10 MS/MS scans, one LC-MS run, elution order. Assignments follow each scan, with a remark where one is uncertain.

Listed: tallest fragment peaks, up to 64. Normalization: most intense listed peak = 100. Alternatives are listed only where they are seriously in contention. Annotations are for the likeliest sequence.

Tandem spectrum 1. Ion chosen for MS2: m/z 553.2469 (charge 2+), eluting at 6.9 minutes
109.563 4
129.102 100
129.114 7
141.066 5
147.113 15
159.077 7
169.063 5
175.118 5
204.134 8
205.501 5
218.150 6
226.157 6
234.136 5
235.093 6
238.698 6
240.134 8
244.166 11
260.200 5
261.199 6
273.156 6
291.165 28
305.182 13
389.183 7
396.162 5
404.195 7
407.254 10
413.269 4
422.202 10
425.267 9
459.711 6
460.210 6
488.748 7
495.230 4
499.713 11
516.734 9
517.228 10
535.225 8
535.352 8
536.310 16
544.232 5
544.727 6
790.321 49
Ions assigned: no ion series assigned
Suggested sequence: not identified
Precursor neutral mass: 1104.479 Da

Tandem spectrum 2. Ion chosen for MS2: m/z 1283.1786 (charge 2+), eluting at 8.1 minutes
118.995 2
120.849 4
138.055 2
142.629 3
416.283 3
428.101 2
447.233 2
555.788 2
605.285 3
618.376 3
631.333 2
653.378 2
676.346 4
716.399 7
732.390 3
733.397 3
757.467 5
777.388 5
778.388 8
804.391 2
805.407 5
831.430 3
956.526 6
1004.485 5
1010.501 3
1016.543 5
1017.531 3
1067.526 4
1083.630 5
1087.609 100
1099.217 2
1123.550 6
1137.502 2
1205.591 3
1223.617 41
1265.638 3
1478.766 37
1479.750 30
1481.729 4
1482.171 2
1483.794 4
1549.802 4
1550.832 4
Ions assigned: no ion series assigned
Suggested sequence: unidentified
Precursor neutral mass: 2564.343 Da

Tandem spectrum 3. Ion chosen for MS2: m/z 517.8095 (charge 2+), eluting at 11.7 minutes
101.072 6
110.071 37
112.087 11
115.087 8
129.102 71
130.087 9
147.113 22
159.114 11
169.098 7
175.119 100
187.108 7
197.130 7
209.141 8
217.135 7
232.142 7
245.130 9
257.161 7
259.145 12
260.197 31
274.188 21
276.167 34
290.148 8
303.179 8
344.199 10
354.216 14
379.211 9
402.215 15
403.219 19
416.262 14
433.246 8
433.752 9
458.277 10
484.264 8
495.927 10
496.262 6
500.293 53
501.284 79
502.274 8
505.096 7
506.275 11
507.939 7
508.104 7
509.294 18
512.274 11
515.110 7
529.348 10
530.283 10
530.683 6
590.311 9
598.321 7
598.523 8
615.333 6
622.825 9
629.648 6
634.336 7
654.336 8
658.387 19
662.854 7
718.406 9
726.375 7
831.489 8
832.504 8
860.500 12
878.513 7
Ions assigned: no ion series assigned
Suggested sequence: no reliable match
Precursor neutral mass: 1033.604 Da

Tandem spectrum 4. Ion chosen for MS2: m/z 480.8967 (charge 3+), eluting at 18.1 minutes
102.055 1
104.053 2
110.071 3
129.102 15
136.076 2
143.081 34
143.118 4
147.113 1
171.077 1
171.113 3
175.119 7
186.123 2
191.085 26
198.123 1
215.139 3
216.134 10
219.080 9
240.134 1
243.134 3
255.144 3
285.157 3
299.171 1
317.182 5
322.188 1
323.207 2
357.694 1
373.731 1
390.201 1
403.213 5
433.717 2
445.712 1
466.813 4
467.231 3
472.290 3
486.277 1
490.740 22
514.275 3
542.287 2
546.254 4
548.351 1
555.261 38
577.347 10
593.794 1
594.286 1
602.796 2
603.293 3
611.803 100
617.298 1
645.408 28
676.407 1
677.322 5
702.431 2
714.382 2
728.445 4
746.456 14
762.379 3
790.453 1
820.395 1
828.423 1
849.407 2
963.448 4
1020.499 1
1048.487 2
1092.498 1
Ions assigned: 102.06 is imm E; 104.05 is imm M; 136.08 is imm Y; 175.12 is y1+; 191.09 is a2+; 215.14 is LE-CO internal; 219.08 is b2+; 243.13 is LE internal; 390.20 is y6++; 403.21 is y3+; 433.72 is y7++; 490.74 is y8++; 542.29 is y4-NH3+; 546.25 is y9-H2O++; 555.26 is y9++; 602.80 is y10-H2O++; 603.29 is y10-NH3++; 611.80 is y10++; 677.32 is y11++; 849.41 is y7-NH3+; 963.45 is y8-NH3+; 1092.50 is y9-NH3+
Suggested sequence: SMLENSGYRPMR
Posterior probability: 0.98
Elemental formula: C59H97N19O19S2 | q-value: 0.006 | Protein's organism: Akkermansia muciniphila | Precursor neutral mass: 1439.668 Da
Probably co-isolated: SKTPIIFR/2 at m/z 481.30, with 216.13 is b2+; 317.18 is b3+; 322.19 is y2+; 548.35 is y4+; 645.41 is y5+; 746.46 is y6+

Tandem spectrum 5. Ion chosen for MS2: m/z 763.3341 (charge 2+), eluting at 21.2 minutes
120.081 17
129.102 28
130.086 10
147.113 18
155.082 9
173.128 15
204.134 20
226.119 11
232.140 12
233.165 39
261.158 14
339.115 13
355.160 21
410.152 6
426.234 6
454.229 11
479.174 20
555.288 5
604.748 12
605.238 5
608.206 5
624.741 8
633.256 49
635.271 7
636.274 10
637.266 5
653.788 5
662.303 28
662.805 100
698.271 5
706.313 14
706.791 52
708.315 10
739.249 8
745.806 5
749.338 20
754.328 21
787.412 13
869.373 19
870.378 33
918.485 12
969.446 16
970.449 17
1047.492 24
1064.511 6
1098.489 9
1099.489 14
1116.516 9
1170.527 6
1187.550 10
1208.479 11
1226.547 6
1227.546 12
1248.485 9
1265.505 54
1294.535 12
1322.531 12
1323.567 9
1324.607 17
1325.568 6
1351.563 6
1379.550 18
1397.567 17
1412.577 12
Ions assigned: no ion series assigned
Suggested sequence: none found
Precursor neutral mass: 1524.654 Da

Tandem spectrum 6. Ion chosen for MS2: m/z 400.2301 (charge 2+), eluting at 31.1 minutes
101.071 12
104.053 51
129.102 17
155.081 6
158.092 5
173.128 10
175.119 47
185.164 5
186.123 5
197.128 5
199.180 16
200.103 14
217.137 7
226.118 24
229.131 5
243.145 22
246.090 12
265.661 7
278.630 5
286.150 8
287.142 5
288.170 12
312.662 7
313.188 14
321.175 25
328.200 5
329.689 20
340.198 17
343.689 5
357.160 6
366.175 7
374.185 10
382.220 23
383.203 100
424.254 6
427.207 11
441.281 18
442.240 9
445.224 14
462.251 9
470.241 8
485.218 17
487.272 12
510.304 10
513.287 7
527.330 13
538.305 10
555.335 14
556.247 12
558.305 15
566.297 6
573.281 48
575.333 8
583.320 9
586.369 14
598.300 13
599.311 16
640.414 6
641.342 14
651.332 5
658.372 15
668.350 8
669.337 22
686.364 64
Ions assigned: 104.05 is imm M; 158.09 is y1-NH3+; 175.12 is y1+; 217.14 is a2+; 343.69 is y6++; 538.31 is b5+; 668.35 is y6-H2O+; 669.34 is y6-NH3+; 686.36 is y6+
Suggested sequence: LMPPVSR
Posterior probability: 0.65
Precursor neutral mass: 798.446 Da

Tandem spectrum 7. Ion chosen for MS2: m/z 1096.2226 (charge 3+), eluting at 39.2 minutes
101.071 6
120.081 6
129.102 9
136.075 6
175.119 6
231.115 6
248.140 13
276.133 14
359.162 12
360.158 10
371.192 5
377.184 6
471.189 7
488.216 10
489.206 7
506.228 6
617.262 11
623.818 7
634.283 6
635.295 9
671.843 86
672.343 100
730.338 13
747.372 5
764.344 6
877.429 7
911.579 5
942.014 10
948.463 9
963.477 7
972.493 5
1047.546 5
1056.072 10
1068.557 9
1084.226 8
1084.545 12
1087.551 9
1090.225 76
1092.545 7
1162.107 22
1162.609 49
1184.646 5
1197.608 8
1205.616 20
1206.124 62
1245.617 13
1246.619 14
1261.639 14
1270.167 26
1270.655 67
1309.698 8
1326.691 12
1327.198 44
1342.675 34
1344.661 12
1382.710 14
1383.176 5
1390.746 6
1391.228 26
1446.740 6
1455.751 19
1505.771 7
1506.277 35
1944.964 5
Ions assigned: no ion series assigned
Suggested sequence: no reliable match
Precursor neutral mass: 3285.646 Da

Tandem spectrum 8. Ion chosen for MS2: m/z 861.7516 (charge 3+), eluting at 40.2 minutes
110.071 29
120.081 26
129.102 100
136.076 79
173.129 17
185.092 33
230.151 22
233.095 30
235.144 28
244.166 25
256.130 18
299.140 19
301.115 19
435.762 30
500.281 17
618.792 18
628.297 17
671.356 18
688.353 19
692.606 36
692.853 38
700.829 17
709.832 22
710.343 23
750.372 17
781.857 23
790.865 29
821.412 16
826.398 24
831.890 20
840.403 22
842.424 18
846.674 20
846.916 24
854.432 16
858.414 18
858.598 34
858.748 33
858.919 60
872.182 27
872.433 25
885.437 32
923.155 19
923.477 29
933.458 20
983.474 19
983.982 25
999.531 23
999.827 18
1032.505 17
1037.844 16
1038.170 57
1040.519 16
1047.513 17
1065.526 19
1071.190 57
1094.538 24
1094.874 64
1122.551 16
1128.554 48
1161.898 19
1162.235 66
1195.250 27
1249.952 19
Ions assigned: no ion series assigned
Suggested sequence: none found
Precursor neutral mass: 2582.233 Da

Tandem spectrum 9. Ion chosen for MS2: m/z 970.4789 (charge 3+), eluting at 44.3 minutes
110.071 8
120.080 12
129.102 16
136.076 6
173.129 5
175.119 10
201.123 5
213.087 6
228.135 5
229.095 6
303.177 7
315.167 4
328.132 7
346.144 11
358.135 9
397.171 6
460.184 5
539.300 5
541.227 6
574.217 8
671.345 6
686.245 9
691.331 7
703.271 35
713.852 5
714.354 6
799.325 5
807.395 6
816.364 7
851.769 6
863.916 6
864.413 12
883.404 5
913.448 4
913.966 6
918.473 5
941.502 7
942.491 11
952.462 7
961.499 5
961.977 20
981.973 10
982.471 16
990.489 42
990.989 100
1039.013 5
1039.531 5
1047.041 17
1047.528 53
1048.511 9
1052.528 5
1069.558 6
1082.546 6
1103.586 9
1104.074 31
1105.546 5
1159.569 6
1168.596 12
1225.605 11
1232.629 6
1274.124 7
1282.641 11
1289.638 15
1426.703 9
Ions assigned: no ion series assigned
Suggested sequence: not identified
Precursor neutral mass: 2908.415 Da

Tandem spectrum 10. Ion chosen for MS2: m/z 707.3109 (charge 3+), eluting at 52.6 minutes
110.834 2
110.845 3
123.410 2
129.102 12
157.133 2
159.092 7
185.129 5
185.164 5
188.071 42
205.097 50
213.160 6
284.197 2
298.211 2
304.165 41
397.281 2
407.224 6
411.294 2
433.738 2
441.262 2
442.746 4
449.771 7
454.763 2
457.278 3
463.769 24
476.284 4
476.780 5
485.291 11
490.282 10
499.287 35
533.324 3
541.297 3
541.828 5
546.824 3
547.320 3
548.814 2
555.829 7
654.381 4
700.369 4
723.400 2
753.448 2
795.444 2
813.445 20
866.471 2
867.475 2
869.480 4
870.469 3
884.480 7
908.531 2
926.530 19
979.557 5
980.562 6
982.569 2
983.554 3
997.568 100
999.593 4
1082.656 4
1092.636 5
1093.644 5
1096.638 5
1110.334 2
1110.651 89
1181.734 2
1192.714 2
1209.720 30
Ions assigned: no ion series assigned
Suggested sequence: none found
Precursor neutral mass: 2118.911 Da
Part of the spectrum fits: KQSIGGELLALVW/2 at m/z 707.41, with 205.10 is y1+; 304.17 is y2+; 457.28 is b4+; 813.45 is b8+; 926.53 is b9+; 997.57 is b10+; 1110.65 is b11+; 1209.72 is b12+

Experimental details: Material from Akkermansia muciniphila ATCC BAA-835 was analysed. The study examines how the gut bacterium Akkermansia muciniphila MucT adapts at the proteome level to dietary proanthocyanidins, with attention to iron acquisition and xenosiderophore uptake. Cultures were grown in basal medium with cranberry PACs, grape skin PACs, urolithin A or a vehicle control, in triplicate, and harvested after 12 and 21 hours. Recorded for this sample: strain: MucT (ATCC BAA-835); material: cells; medium: basal medium; treatment: vehicle control; time: 12 h. For digestion, trypsin was used. Mass spectrometer Orbitrap Exploris 480, fragmentation HCD.